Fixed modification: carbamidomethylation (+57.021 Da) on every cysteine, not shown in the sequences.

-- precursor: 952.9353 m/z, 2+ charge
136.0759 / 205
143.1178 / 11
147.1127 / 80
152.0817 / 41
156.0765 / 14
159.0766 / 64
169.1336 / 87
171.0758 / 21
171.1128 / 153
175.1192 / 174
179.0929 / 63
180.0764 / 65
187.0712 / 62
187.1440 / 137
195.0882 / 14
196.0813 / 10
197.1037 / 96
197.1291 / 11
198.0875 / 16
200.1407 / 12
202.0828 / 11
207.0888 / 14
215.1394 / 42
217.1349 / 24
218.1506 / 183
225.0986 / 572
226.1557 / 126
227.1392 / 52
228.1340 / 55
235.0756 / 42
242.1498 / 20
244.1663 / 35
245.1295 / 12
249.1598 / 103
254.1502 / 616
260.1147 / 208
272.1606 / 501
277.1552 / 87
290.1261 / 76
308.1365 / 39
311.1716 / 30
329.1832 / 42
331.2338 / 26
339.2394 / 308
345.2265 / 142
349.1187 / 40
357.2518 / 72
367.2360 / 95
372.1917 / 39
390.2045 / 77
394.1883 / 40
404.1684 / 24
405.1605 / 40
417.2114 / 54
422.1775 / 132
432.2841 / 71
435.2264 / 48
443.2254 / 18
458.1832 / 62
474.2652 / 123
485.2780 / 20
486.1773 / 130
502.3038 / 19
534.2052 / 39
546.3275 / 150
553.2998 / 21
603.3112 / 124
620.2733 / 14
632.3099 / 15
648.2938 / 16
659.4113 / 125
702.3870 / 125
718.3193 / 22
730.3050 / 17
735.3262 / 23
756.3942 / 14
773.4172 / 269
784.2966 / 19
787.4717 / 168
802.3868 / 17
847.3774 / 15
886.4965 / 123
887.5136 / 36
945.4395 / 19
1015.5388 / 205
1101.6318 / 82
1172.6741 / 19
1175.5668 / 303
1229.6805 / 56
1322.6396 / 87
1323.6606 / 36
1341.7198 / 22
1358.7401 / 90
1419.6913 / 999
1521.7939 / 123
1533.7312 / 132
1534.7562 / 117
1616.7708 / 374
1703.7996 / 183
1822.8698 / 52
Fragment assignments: {"175.1192": "y1 +R", "345.2265": "y3 +AV", "474.2652": "y4 +E", "603.3112": "y5 +E", "702.3870": "y6 +V", "773.4172": "y7 +A", "886.4965": "y8 +I", "1015.5388": "y9 +E", "1175.5668": "y10 +C", "1322.6396": "y11 +F", "1419.6913": "y12 +P", "1533.7312": "y13 +N", "225.0986": "b2 +HS", "486.1773": "b4 +M[Oxidation]N", "730.3050": "b6 +PF", "756.3942": "y7-NH3", "1616.7708": "y14-CH4SO", "1703.7996": "y15-CH4SO", "207.0888": "b2-H2O", "308.1365": "b3-CH4SO", "422.1775": "b4-CH4SO", "197.1037": "a2", "458.1832": "a4", "349.1187": "internal-SM[Oxidation]N", "405.1605": "internal-PFC", "534.2052": "internal-PFCE", "718.3193": "internal-PFCEIA"}
Call: HSM[Oxidation]NPFCEIAVEEAVR
Est. probability: 0.99
Modified residues: oxidation on M3
Theoretical neutral mass: 1903.8557 Da
Matched intensity: 46%
Cleavages seen: 13 of 15
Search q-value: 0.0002
Neutral mass: 1903.856 Da
Residues the ladder does not order: H1-S2, A14-V15

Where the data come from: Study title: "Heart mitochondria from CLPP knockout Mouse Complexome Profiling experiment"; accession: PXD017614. In terms of species, the sample is from Mus musculus. Sample conditions: material: heart mitochondria; extract: digitonin, BN-PAGE gel slices. Proteolysis was carried out with trypsin. Acquisition was done on Q Exactive. Peaks come from MaxQuant's processed lists, in which most multiply charged fragments are given as 1+.